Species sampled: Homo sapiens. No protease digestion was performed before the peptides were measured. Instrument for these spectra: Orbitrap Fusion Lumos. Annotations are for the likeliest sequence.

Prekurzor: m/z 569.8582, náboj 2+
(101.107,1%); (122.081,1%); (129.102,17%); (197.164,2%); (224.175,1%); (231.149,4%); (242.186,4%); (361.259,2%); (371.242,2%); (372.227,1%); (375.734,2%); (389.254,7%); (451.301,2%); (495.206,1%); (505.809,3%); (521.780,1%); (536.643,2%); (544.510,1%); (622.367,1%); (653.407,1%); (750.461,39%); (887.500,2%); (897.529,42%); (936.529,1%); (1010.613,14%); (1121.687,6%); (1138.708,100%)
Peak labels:
y6+: 653.407
y7+ +P: 750.461
y7++: 375.734
y8+ +F: 897.529
y9+ +L: 1010.613
y9++: 505.809
b2+ +KL: 242.186
b3+ +F: 389.254
y1-H2O+: 129.102
b2-H2O+: 224.175
b3-H2O+: 371.242
b3-NH3+: 372.227
a1+: 101.107
a3+: 361.259
parent+: 1138.708
Candidates:
- KLFPGRPPVK - 90%
Elemental formula: C55H91N15O11; Theoretical neutral mass: 1137.7022 Da; Error: -0.4 ppm; Backbone bonds with an ion: 4 of 9; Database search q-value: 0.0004; Protein's organism: Homo sapiens; Residues the ladder does not order: G5-K10